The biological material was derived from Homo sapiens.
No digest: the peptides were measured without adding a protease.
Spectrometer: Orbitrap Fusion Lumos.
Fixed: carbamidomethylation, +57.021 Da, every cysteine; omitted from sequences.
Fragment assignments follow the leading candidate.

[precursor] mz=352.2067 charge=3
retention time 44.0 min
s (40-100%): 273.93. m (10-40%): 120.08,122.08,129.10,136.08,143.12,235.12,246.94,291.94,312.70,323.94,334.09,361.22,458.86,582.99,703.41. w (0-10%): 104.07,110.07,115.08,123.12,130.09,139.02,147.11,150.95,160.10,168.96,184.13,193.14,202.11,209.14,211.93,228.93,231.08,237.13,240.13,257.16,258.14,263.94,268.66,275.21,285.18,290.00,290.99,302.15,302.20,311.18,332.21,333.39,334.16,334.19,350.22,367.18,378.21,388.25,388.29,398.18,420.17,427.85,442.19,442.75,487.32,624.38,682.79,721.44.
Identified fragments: 147.11 [y1], 388.25 [y3], 487.32 [y4], 624.38 [y5], 312.70 [y5^2+], 721.44 [y6], 361.22 [y6^2+], 442.75 [y7^2+], 334.19 [b6^2+], 129.10 [y1-H2O], 130.09 [y1-NH3], 257.16 [y2-H2O], 258.14 [y2-NH3], 143.12 [a2], 350.22 [int. HVL], 398.18 [int. YPH], 110.07 [immonium H], 136.08 [immonium Y]
Sequence: GLYPHVLQK
Assignment confidence: firm
Modified residues: none
Calculated mass: 1053.5971 Da
Matched intensity: 27%
Bonds covered: 6 of 8
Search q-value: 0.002
Protein's organism: Homo sapiens
Measured neutral mass: 1053.598 Da
Residues whose order the peaks leave open: G1-L2, L7-Q8